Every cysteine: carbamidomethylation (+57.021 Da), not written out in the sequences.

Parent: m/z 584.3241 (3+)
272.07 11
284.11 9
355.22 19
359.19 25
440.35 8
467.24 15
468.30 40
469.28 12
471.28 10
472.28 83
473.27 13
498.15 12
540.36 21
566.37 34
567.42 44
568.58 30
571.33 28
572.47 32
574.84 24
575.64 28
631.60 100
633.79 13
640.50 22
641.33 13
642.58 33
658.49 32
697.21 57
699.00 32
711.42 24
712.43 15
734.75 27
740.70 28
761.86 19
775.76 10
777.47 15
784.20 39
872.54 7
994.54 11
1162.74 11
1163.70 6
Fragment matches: 631.60: b13-H2O²⁺ | 472.28: y4 | 697.21: b14²⁺ | 468.30: b5 | 784.20: y15²⁺ or b16²⁺ | 642.58: y12²⁺ | 699.00: y13²⁺ | 658.49: y6 | 740.70: b15²⁺ | 571.33: y5 | 734.75: y14²⁺ | 359.19: y3 | 711.42: b7 | 640.50: b13²⁺ | 355.22: b4 | 712.43: b7+i | 633.79: y12-NH3²⁺ or y12-H2O²⁺ | 473.27: y4+i | 498.15: b10²⁺ | 469.28: b5+i | 994.54: b10 | 272.07: y2 | 284.11: b3 | 440.35: b9²⁺ or a5 | 872.54: y8
Peptide candidates:
  AIVAIENPADVSVISSR[Label:13C(6)15N(4)] 0.99
Modifications: a heavy SILAC label on R17; Order not shown by the fragments: A1-V3, E6-N7, P8-A9, S16-R17

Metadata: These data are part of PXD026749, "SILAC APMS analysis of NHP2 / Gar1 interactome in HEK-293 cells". Organism of origin: Homo sapiens. Affinity purification coupled to triple SILAC quantification was used to map the interactomes of the box H/ACA RNP core proteins NHP2 and GAR1 in human cells, to identify assembly intermediates and associated factors. GFP-tagged baits were induced for 3 h in stable cell lines, and GFP-Trap immunoprecipitates from differently labelled control and bait cells were pooled and analysed together. Conditions of this sample: strain: HEK293 Flp-In T-REx; material: GFP-Trap immunoprecipitate from whole-cell extract; treatment: doxycycline induction of GFP-tagged bait; time: 3 h induction; extract: SDS-PAGE gel slices, in-gel trypsin digest; mixed silac conditions: parental control cells (light), GFP-NHP2 (medium), GFP-GAR1 (heavy). For digestion, trypsin was used. The experiment used LTQ Orbitrap Elite as its mass spectrometer. MS2 resolution: low (0.5 m/z tolerance).